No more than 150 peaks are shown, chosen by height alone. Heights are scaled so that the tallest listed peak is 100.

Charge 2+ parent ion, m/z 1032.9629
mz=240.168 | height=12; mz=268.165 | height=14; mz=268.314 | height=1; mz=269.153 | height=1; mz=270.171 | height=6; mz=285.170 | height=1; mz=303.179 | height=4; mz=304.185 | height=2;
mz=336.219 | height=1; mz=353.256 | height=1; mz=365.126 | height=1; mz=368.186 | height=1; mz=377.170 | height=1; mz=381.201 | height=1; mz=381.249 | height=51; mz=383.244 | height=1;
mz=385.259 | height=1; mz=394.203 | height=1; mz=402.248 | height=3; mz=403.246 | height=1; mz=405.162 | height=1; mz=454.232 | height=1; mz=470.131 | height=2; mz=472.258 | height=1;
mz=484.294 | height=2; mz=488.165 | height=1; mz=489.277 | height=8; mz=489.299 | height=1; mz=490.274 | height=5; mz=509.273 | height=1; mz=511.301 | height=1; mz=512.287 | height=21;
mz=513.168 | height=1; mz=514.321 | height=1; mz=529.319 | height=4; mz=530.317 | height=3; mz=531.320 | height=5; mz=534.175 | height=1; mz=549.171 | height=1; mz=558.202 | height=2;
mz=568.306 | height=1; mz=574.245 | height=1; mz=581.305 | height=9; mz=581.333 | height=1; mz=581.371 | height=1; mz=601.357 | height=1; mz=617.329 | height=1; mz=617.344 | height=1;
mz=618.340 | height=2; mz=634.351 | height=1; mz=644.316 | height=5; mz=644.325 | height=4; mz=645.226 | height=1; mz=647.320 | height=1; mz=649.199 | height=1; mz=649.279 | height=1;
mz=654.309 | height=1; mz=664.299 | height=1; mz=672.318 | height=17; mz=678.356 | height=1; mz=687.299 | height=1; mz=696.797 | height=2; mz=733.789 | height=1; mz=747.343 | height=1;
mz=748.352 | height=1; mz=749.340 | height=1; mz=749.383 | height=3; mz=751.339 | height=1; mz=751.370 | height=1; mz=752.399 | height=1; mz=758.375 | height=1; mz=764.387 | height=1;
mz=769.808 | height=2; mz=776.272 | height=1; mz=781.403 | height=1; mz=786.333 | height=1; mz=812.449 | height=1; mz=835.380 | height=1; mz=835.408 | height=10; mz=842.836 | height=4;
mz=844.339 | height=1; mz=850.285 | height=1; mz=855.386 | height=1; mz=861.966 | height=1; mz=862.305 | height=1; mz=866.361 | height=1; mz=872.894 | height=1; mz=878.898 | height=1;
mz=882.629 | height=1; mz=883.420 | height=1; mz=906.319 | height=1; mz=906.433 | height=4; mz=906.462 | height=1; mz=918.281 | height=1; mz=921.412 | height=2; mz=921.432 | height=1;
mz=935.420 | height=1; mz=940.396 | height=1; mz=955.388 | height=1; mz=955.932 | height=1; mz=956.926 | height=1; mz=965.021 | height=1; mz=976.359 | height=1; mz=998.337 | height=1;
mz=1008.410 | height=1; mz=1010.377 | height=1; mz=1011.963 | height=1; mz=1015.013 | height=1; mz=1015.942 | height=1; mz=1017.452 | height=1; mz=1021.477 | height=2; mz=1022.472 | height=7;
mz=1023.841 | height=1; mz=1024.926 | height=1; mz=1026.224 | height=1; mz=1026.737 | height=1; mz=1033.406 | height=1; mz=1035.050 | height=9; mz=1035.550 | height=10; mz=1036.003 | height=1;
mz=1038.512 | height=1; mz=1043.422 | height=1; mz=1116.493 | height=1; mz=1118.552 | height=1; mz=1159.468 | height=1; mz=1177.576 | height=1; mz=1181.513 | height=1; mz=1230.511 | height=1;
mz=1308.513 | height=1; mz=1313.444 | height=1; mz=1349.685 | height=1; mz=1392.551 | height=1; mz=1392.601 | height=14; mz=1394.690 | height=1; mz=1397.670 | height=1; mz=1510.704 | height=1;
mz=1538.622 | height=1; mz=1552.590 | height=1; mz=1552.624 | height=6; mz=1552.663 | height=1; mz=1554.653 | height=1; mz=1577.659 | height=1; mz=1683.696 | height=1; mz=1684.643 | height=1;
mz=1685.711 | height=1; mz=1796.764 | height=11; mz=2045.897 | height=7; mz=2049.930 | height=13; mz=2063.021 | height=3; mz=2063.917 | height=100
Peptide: (ac)-PLLM(ox)C(cam)PNC(cam)DASMQSVQR, 90%
Backbone bonds with an ion: 10 of 16; From protein: Zn finger TFIIB-family transcription factor (CCNA_02595, A0A0H3CCI4); Residues: 2-18; Taxon: Caulobacter vibrioides; Precursor neutral mass: 2063.911 Da
Fragment matches:
285.17 y2-H2O
303.18 y2
304.19 y2 isotope
402.25 y3
472.26 y4-NH3
489.28 y4
617.34 y5
696.80 y12++
835.41 y7
906.43 y8
1021.48 y9
1159.47 b9
1181.51 y10
1230.51 b10
1392.60 y12
1552.62 y13

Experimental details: Organism: Caulobacter vibrioides NA1000. The sample: strain: NA1000; material: whole cells. Peptides were generated by digestion with trypsin. The spectra were recorded on timsTOF Pro.